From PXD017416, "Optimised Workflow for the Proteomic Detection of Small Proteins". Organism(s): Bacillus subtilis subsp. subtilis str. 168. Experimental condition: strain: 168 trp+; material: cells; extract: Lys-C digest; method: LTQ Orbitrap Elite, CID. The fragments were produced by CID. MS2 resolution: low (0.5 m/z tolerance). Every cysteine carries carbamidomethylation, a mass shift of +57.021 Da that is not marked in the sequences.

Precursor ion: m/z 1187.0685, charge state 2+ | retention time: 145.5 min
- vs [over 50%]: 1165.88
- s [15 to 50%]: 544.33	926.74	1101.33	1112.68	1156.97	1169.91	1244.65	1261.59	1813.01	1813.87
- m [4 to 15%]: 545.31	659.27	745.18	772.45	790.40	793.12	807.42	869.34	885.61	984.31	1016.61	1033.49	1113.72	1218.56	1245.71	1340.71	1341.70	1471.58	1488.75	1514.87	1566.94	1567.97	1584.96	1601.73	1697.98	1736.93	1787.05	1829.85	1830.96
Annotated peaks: 544.33: y4+, 659.27: y5+ +D, 772.45: y6+ +L, 885.61: y7+ +L, 1112.68: y9+ +NL, 1340.71: y11+ +LD, 1566.94: y13+ +PE, 926.74: y15++ +RE, 984.31: y16++ +D, 1101.33: y18++ +AY, 807.42: b6+, 1033.49: b8+ +PE, 1261.59: b10+ +LD, 1488.75: b12+ +NL, 745.18: b12++, 1601.73: b13+ +L, 1829.85: b15+ +LD, 790.40: b6-NH3+, 1016.61: b8-NH3+, 1244.65: b10-NH3+, 1471.58: b12-NH3+, 1697.98: b14-NH3+, 1813.01: b15-NH3+, 545.31: y4+ M+1, 1113.72: y9+ M+1, 1245.71: b10-NH3+ M+1, 1341.70: y11+ M+1, 1567.97: y13+ M+1, 1813.87: b15-NH3+ M+1, 1830.96: b15+ M+1
Sequences that fit:
1. [+43.0058]-EAYDREPELDNLLLDSYFK: strong, 85%
2. something unlisted: very weak, 15%
PTMs: carbamylation on the N-terminus; Chemical formula: C106H157N25O37; Calculated mass: 2372.1172 Da; From protein: 6-phosphogluconate dehydrogenase, NADP(+)-dependent, decarboxylating (gndA, P80859)